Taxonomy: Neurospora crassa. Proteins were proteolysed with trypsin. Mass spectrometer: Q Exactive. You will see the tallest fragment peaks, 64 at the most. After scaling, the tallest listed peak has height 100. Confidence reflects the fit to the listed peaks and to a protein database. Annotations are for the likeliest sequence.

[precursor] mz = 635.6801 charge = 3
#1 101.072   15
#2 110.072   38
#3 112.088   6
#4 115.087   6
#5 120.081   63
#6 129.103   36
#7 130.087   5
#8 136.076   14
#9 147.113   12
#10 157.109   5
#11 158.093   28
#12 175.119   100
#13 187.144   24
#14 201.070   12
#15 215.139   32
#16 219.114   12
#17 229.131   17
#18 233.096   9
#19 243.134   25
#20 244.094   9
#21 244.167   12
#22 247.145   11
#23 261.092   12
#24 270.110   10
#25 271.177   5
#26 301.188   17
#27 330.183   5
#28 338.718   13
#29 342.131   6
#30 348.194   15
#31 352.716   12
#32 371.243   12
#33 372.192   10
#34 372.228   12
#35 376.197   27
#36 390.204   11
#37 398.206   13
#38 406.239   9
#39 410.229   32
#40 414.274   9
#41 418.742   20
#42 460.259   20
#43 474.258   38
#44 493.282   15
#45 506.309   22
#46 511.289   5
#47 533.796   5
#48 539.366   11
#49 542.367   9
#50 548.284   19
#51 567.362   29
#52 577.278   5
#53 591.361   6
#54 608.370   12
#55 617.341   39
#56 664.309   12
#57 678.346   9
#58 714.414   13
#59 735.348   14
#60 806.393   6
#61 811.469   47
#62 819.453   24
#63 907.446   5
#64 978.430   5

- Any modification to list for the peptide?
  No, none to report.

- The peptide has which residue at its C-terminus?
  K = lysine.

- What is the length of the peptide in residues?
  A total of 17 residues.

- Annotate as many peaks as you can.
  Q immonium = 101.072, H immonium = 110.072, R-NH3 immonium = 112.088, F immonium = 120.081, y1-H2O+ = 129.103, y1-NH3+ = 130.087, y1+ = 147.113, a2+ = 187.144, b2+ = 215.139, y2+ = 244.167, int PGD = 270.110, y3+ = 301.188, b6++ = 352.716, b3+ = 371.243, int PGDK = 398.206, y8++ = 406.239, b7++ = 410.229, y4+ = 414.274, b8++ = 474.258, int PGDKL = 511.289, a5+ = 539.366, y5+ = 542.367, b5+ = 567.362, int PVHDQ = 577.278, y7+ = 714.414, y8+ = 811.469, b7+ = 819.453

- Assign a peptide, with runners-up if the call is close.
  TIRPVHDQFPGDKLGPK
Estimated probability: 99%

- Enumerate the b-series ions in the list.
  b2, b3, b5, b6, b7 and b8.